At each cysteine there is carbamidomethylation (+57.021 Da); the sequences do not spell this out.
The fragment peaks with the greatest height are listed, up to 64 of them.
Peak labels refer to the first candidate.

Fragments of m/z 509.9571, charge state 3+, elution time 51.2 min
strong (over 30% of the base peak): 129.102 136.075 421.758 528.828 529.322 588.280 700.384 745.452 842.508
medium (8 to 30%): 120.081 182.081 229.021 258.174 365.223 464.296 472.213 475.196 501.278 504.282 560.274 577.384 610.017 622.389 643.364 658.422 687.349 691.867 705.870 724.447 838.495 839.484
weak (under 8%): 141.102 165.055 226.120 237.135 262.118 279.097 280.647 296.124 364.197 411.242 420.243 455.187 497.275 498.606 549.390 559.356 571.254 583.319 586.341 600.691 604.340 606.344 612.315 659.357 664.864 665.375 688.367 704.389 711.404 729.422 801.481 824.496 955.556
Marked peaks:
- y5, 559.36
- y7, 801.48
- y9++, 528.83
- y10++, 586.34
- y11++, 643.36
- y12++, 700.38
- b4, 472.21
- b6++, 364.20
- y12-NH3++, 691.87
- b2-NH3, 226.12
- b4-NH3, 455.19
- precursor-NH3+++, 504.28
Peptide: KNNDVRLELSRLA (very strong)
Cleavages seen: 6 of 12; Protein: Neurexin-1 (NRXN1, Q9ULB1); Position in protein: 444-456; Organism: Homo sapiens; Neutral mass: 1526.849 Da; Residues the ladder does not order: V5-R6, L7-E8, L9-A13

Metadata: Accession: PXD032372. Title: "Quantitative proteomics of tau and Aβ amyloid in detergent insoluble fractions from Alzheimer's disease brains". Sample source (organism): Homo sapiens. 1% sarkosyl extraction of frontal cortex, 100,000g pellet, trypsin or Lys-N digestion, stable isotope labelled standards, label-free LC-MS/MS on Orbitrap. Enzymatic digestion was performed using Lys-N. Peptides were fragmented with HCD and the spectra were recorded on Orbitrap Eclipse.